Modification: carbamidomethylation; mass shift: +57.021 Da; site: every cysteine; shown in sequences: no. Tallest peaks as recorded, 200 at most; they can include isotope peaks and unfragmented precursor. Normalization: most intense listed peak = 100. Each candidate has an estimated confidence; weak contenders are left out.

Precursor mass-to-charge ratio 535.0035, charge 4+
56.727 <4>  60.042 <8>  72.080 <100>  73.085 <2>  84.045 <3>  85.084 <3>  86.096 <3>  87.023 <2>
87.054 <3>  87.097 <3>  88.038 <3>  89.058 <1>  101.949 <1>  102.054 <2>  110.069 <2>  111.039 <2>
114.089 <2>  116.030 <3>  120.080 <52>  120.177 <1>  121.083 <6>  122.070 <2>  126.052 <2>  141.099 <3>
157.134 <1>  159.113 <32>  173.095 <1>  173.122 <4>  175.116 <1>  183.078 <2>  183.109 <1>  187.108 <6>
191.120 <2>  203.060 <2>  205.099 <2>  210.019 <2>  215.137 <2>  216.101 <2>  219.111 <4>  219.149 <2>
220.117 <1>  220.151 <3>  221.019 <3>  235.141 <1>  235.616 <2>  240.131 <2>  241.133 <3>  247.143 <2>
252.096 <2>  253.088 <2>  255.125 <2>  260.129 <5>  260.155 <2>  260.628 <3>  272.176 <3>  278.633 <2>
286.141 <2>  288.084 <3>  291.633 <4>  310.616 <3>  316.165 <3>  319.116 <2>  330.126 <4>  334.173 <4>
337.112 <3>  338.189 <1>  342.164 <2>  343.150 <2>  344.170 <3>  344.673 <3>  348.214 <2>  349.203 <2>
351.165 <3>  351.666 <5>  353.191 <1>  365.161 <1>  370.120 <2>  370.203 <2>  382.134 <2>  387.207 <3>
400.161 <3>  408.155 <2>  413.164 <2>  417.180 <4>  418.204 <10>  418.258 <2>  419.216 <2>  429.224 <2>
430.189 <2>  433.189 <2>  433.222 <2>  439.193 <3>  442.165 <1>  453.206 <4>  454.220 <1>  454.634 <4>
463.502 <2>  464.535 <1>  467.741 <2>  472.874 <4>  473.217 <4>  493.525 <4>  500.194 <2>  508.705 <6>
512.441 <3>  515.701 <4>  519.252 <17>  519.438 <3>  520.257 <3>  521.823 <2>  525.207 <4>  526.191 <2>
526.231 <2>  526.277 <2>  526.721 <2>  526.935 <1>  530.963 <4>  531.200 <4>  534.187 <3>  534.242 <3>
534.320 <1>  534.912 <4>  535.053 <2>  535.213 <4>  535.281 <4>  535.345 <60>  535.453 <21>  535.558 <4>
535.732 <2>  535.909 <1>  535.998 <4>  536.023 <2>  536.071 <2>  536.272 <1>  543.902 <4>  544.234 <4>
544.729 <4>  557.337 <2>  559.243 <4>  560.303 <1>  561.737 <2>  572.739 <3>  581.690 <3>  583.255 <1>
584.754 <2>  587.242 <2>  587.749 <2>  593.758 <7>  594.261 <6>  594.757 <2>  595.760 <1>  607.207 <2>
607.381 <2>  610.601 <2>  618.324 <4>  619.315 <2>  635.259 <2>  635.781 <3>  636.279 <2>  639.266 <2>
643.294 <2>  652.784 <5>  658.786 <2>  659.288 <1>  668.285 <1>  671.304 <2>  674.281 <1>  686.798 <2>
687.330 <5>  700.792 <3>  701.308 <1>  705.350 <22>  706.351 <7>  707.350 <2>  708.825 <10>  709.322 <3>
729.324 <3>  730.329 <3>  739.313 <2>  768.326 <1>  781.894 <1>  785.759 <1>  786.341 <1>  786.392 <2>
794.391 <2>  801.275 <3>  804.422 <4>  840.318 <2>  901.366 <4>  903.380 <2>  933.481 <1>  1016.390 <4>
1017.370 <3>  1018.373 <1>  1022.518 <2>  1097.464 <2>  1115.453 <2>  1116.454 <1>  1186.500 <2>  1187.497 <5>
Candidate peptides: {"SLHDEFGDDVAFVSVTNER": "firm, 99%"}
Modified residues: none
Elemental formula: C92H137N25O34
Intensity explained: 46%
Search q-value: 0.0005
Source protein: Thioredoxin (trxA, I3R404)
Protein positions: 101-119
Protein's organism: Haloferax mediterranei
Precursor neutral mass: 2135.985 Da
Peak annotations: 175.116 y(1); 418.204 y(3); 519.252 y(4); 260.129 y(4)^2+; 618.324 y(5); 705.350 y(6); 804.422 y(7); 1022.518 y(9); 338.189 b(3); 453.206 b(4); 291.633 b(5)^2+; 729.324 b(6); 365.161 b(6)^2+; 786.341 b(7); 901.366 b(8); 1016.390 b(9); 508.705 b(9)^2+; 1115.453 b(10); 1186.500 b(11); 593.758 b(11)^2+; 687.330 y(6)-H2O; 344.170 y(6)-H2O^2+; 933.481 y(8)-H2O; 467.741 y(8)-NH3^2+; 768.326 b(7)-H2O; 1097.464 b(10)-H2O; 584.754 b(11)-H2O^2+; 159.113 internal VS-CO; 187.108 internal VS; 191.120 internal AF-CO; 205.099 internal FG; 219.111 internal AF; 219.149 internal FV-CO; 247.143 internal FV; 286.141 internal DVA; 288.084 internal GDD; 316.165 internal FVS-H2O; 334.173 internal FVS; 382.134 internal HDE; 72.080 imm. V; 84.045 imm. E-H2O; 86.096 imm. L/I; 87.054 imm. N; 102.054 imm. E; 110.069 imm. H; 120.080 imm. F; 121.083 imm. F M+1; 520.257 y(4) M+1; 594.261 b(11)^2+ M+1; 706.351 y(6) M+1; 707.350 y(6) M+2; 1116.454 b(10) M+1

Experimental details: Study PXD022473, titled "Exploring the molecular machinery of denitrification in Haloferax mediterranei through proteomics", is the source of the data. This one is from Haloferax mediterranei ATCC 33500. Experimental condition: strain: R-4 (ATCC 33500); material: membrane fraction (detergent micelles); genotype: wild type; treatment: anaerobic with 50 mM nitrate (denitrifying); time: 6 days anaerobic incubation; medium: 20% salt water with 0.5% yeast extract; extract: Triton X-100 solubilised membrane proteins; method: reversed-phase peptide LC, positive ESI QTOF, Auto MS/MS. Cleavage enzyme: trypsin. Ions fragmented via CID.